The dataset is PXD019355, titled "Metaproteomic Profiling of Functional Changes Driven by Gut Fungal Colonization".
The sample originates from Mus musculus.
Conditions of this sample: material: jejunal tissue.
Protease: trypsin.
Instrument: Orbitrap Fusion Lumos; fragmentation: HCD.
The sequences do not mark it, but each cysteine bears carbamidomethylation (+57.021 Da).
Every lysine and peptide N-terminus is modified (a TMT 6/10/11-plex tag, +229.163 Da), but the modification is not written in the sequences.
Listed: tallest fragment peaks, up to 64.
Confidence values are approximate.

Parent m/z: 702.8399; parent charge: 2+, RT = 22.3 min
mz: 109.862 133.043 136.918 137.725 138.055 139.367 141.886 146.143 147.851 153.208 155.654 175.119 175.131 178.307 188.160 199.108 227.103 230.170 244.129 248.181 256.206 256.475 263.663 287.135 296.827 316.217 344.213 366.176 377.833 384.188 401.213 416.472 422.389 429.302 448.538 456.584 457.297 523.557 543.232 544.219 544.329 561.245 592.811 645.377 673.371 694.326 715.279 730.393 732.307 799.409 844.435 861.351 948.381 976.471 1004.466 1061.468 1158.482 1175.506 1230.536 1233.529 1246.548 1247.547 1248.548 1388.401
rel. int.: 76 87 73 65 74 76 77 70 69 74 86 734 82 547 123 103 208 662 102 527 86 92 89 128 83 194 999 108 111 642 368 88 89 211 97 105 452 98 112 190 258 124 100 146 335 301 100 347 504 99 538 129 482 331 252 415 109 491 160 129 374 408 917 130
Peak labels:
ion	m/z
y1 +R	175.119
y3 +PE	401.213
y4 +C	561.245
y6 +GN	732.307
y7 +E	861.351
y8 +S	948.381
y9 +I	1061.468
b1 +N	344.213
b2 +I	457.297
b3 +S	544.329
b4 +E	673.371
b5 +G	730.393
b6 +N	844.435
b7 +C	1004.466
y2-NH3	287.135
y3-NH3	384.188
y4-H2O	543.232
y4-NH3	544.219
y6-NH3	715.279
a1	316.217
a2	429.302
a4	645.377
a7	976.471
p-NH3²⁺	694.326
internal PE-CO	199.108
internal PE	227.103
C(cam) immonium	133.043
intact tag	230.170
Best hit: NISEGNCPER
ID confidence: near certain
PTMs: only the fixed ones | Elemental formula: C53[13C]4H94N17[15N]O21S | Calculated mass: 1403.6666 Da | Precursor error: -1.0 ppm | Share of listed intensity explained: 61% | Bonds covered: 8 of 9 | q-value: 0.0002 | Observed mass: 1403.665 Da | Stretches of unproven order: P8-E9